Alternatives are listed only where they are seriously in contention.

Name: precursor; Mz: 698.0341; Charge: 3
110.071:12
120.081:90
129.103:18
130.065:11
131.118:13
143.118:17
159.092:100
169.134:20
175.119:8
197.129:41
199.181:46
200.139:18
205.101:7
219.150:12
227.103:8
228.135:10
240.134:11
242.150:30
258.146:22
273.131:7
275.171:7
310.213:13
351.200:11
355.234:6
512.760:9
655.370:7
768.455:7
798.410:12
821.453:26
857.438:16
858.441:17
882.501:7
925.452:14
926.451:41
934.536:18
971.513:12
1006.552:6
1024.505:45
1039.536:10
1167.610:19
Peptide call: KLNGELINWPESFNVFGK [0.90]
Modifications: none | Theoretical neutral mass: 2091.0789 Da | Precursor error: +0.7 ppm | Intensity explained: 38% | Backbone bonds with an ion: 6 of 17 | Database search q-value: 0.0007 | From protein: 2-oxoglutarate dehydrogenase E1 component (odhA, P23129) | Residues: 560-577 | Taxon: Bacillus subtilis | Measured neutral mass: 2091.080 Da
Assigned peaks: immonium W 159.09 | immonium F 120.08 | y9 1024.51 | y1-H2O 129.10 | y7 798.41 | y3 351.20 | y9²⁺ 512.76 | b8 882.50 | b7 768.46 | b6 655.37

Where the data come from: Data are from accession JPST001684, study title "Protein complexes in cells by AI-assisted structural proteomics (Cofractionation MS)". Sample: Bacillus subtilis subsp. subtilis str. 168. Experimental condition: strain: 168. Protease: trypsin. Analysis was carried out on Q Exactive.